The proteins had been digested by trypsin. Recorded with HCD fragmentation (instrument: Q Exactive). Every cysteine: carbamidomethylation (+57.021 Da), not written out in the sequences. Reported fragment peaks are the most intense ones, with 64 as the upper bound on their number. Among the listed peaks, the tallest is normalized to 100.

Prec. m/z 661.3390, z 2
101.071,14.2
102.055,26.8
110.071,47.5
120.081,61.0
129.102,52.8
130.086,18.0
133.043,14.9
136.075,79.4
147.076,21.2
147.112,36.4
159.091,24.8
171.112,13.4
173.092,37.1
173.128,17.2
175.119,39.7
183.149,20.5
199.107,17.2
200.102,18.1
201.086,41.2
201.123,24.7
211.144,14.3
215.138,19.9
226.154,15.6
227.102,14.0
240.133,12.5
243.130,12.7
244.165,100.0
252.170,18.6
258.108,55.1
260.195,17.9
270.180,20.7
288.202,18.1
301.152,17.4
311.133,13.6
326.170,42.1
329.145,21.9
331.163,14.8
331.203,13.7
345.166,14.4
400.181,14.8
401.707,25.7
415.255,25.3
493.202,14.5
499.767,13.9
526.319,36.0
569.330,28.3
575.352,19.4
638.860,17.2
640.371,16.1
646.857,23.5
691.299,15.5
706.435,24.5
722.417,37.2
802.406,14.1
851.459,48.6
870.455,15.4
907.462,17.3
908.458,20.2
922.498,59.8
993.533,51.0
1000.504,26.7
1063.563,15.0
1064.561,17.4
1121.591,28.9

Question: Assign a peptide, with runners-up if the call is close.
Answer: {"AEGAAAEFSSLLR": "99%"}

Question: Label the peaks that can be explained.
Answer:
- immonium E, 102.06
- immonium F, 120.08
- a2, 173.09
- y1, 175.12
- int(GAA), 200.10
- b2, 201.09
- b3, 258.11
- y2, 288.20
- a4, 301.15
- b4-H2O, 311.13
- b4, 329.15
- b5, 400.18
- y5, 575.35
- y6, 722.42
- y7, 851.46
- y8, 922.50
- y9, 993.53
- y10, 1064.56
- y11, 1121.59

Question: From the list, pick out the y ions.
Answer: y1, y2, y5, y6, y7, y8, y9, y10 and y11.